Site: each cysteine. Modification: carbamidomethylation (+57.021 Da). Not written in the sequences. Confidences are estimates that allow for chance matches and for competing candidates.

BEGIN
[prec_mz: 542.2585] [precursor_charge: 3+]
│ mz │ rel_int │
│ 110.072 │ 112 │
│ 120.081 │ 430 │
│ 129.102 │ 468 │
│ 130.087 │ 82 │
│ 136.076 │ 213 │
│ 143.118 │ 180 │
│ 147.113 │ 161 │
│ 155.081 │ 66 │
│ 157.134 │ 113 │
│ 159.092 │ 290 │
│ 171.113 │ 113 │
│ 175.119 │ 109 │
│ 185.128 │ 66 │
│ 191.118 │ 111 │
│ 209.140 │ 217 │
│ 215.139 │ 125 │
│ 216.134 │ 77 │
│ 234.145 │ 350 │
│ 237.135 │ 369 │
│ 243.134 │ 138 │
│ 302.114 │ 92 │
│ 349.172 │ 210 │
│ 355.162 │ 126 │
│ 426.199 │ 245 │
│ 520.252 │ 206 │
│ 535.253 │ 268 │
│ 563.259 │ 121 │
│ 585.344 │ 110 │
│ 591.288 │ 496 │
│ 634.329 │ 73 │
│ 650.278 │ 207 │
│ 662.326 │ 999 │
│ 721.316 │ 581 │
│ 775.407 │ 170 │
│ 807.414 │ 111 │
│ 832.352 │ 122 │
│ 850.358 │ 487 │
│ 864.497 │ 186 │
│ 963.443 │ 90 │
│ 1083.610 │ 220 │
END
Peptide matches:
  HVPEGAALEADWN[Deamidated]SK (confidence 0.99)
Modified residues: deamidation on N13
Formula: C71H105N19O25
Share of listed intensity explained: 78%
Backbone bonds with an ion: 11 of 14
Protein match: transketolase (LOC100837200, I1H1V5)
Species: Brachypodium distachyon
Order not fixed by the main ion series: H1-V2, P3-G5
What each peak is: {"110.072": "immonium H", "129.102": "y1-H2O+", "130.087": "y1-NH3+", "147.113": "y1+", "157.134": "int(AL-CO)", "159.092": "immonium W", "185.128": "int(AL)", "209.140": "a2+", "215.139": "int(LE-CO)", "216.134": "y2-H2O+", "234.145": "y2+", "237.135": "b2+", "243.134": "int(LE)", "302.114": "int(DW)", "349.172": "y3+", "355.162": "int(PEGA)", "426.199": "int(PEGAA)", "520.252": "b5+", "535.253": "y4+", "591.288": "b6+", "634.329": "a7+", "650.278": "y5+", "662.326": "b7+", "721.316": "y6+", "775.407": "b8+", "832.352": "y7-H2O+", "850.358": "y7+", "963.443": "y8+"}

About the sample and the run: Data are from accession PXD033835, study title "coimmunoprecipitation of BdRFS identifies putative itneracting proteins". Sample source (organism): Brachypodium distachyon. The sample: material: leaf; health: healthy; extract: co-immunoprecipitation eluate, in-gel trypsin digest. Proteins were digested with trypsin. Data were collected on Q Exactive HF. Note that fragments of known charge are reported as if singly charged.